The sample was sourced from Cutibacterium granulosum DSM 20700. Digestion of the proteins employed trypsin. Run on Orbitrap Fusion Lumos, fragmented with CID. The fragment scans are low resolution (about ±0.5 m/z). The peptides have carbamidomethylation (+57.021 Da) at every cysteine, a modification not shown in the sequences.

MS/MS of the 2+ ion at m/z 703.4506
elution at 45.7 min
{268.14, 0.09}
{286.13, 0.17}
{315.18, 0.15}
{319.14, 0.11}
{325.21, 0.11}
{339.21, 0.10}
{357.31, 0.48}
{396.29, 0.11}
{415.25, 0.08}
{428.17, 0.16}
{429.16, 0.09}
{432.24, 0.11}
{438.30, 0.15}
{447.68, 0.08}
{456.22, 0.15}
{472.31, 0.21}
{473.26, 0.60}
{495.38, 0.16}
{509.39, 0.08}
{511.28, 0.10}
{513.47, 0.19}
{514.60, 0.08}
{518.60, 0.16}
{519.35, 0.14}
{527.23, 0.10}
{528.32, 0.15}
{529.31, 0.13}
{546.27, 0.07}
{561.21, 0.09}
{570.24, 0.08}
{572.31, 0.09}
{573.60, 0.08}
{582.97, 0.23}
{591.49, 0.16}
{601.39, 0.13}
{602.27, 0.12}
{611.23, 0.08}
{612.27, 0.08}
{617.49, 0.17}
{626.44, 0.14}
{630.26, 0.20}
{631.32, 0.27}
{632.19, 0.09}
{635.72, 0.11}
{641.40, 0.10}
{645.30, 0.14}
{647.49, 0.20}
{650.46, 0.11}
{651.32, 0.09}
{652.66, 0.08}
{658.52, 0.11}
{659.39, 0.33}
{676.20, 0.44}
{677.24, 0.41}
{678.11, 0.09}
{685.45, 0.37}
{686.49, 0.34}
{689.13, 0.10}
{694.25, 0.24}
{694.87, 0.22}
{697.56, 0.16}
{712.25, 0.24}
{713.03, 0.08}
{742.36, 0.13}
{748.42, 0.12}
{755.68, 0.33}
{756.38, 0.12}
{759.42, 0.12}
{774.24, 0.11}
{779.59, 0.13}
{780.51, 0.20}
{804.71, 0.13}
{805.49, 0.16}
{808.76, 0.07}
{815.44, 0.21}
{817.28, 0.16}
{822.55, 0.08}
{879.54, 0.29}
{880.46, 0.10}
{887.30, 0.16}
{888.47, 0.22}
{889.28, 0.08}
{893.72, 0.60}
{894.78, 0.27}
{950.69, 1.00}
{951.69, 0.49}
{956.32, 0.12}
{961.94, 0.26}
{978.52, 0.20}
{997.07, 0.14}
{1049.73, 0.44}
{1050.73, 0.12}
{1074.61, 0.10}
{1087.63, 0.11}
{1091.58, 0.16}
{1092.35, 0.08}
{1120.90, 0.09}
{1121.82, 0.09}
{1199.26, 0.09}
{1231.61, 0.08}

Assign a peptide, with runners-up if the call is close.
TALAVGPVALRPLK
ID confidence: high

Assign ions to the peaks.
mz,ion
268.14,b3-H2O
286.13,b3
357.31,y3 or b4
438.30,b5-H2O
447.68,y8^2
456.22,b5
495.38,b6-H2O or y4-H2O
513.47,y4 or b6
617.49,y12^2
626.44,y5
697.56,y6
779.59,y7-NH3
780.51,b9
893.72,y8
894.78,y8 isotope
950.69,y9
951.69,y9 isotope
1049.73,y10
1050.73,y10 isotope
1120.90,y11

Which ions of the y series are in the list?
y5, y6, y8, y9, y10, y11 and y12.